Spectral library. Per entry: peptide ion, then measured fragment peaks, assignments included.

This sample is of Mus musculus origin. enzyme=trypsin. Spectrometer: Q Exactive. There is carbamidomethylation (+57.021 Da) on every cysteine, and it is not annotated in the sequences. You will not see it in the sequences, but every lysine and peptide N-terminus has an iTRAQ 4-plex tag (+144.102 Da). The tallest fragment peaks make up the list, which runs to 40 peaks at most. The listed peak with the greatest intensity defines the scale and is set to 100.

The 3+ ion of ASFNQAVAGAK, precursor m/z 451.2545
291.215:100.00 <y(1)>;
136.076:92.86;
110.071:77.78;
175.119:71.62;
490.311:57.47 <y(4)>;
564.289:52.29 <b(4)>;
272.172:51.73;
419.274:48.97 <y(3)>;
145.108:48.93 <intact tag>;
556.299:43.79;
163.119:43.46;
120.081:42.72 <imm. F>;
339.190:40.27;
692.349:40.06 <b(5)>;
366.165:35.76;
133.043:26.17;
255.145:21.76;
311.194:21.24;
726.405:20.92;
309.143:20.73;
409.230:20.63;
357.652:20.11;
246.157:19.98;
359.241:18.57;
655.368:18.50;
282.648:18.49;
303.178:18.31 <b(2)>;
362.252:17.55 <y(2)>;
731.324:17.55;
285.135:17.37;
581.317:17.06;
563.280:16.74;
158.093:16.73;
763.386:16.00 <b(6)>;
589.379:15.44 <y(5)>;
156.101:15.25;
430.278:15.24;
973.468:14.51;
434.220:14.41;
186.124:14.17
Probability correct: 99%

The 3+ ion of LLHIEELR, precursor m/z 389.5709
110.071:100.00 <imm. H>;
291.215:74.85;
145.108:54.54 <intact tag>;
175.119:50.59 <y(1)>;
201.123:47.73;
258.193:45.85 <b(1)>;
288.203:34.42 <y(2)>;
438.283:34.18;
546.288:31.62 <y(4)>;
230.198:20.06 <a(1)>;
158.092:19.71 <y(1)-NH3>;
371.278:19.42 <b(2)>;
184.058:18.86;
120.081:16.26;
240.674:14.97;
659.372:13.42 <y(5)>;
271.176:12.78 <y(2)-NH3>;
417.245:11.47 <y(3)>;
480.341:10.69 <a(3)>;
136.076:10.38;
345.225:10.27;
551.367:9.80;
157.097:9.39;
215.139:9.20 <int(IE-CO)>;
528.277:8.77 <y(4)-H2O>;
259.092:8.50 <int(EE)>;
229.118:8.45;
228.064:8.32;
223.155:7.97;
508.336:7.95 <b(3)>;
225.160:7.82;
243.134:7.14 <int(IE)>;
260.136:7.10;
150.058:6.23;
145.114:6.07;
156.113:5.92;
263.148:5.78;
525.290:5.59;
301.199:5.58;
404.297:5.15
Probability correct: 99%

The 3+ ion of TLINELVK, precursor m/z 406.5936
291.215:100.00 <y(1)>;
390.283:10.18 <y(2)>;
145.108:5.93 <intact tag>;
359.242:5.69 <b(2)>;
120.081:5.65;
166.086:4.29;
586.369:3.88 <b(4)>;
472.326:3.46 <b(3)>;
388.232:3.43;
246.193:3.20;
301.199:3.02;
246.157:2.94 <b(1)>;
358.220:2.66;
259.152:2.16;
558.285:2.11;
228.182:2.08;
175.119:2.01;
715.412:1.90 <b(5)>;
389.215:1.79;
102.055:1.67 <imm. E>;
136.076:1.57;
444.331:1.46 <a(3)>;
503.368:1.23 <y(3)>;
345.226:1.21;
145.114:1.17;
159.092:1.08;
218.162:1.02 <a(1)>;
489.261:1.02
Probability correct: 99%

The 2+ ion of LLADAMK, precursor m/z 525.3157
291.215:100.00 <y(1)>;
493.292:87.24 <y(3)>;
905.525:72.46;
792.441:62.57 <y(6)>;
145.109:57.20 <intact tag>;
679.357:56.26 <y(5)>;
258.193:37.48 <b(1)>;
557.342:36.79 <b(4)>;
608.319:35.33 <y(4)>;
422.255:34.30 <y(2)>;
230.198:19.06 <a(1)>;
628.379:16.04 <b(5)>;
136.076:14.76;
378.247:14.16;
371.277:13.19 <b(2)>;
442.314:13.11 <b(3)>;
175.119:8.14;
541.311:7.83;
228.182:7.17;
904.518:7.03;
120.081:6.47;
110.071:6.20;
507.305:5.73;
373.220:5.51;
550.275:5.21;
371.192:4.58 <int(LADA)>;
300.155:4.55 <int(LAD)>;
404.235:4.55;
807.439:4.46;
258.109:4.20 <int(ADA)>;
303.120:4.07;
438.284:3.78;
144.106:3.63;
492.292:3.22;
404.298:3.20;
887.518:3.20;
791.439:3.17;
246.193:3.03;
260.136:2.91;
539.330:2.86 <b(4)-H2O>
Probability correct: 99%

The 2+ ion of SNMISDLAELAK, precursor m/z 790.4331
291.215:100.00 <y(1)>;
477.225:95.52 <b(3)>;
362.252:78.22 <y(2)>;
346.184:65.30 <b(2)>;
449.229:61.62 <a(3)>;
792.366:51.47 <b(6)>;
475.336:49.40 <y(3)>;
990.559:44.36 <y(8)>;
145.109:43.85 <intact tag>;
590.309:37.54 <b(4)>;
788.500:34.44 <y(6)>;
175.119:32.98;
675.414:27.45 <y(5)>;
701.396:27.00;
905.446:25.40 <b(7)>;
401.226:24.35;
620.352:19.46;
232.141:19.07 <b(1)>;
378.246:19.07;
604.388:18.87;
531.275:18.82;
595.284:18.65;
136.075:17.97;
120.081:17.08;
1435.759:16.71;
330.090:15.29;
1103.648:14.44 <y(9)>;
691.389:14.09;
562.315:13.39 <a(4)>;
903.527:13.28 <y(7)>;
159.092:12.78;
316.150:12.68 <int(ISD)>;
549.316:12.65;
102.055:12.58 <imm. E>;
110.071:12.27;
1105.526:12.09 <b(9)>;
976.481:12.02 <b(8)>;
648.345:11.16;
226.118:11.01;
773.375:10.65
Probability correct: 99%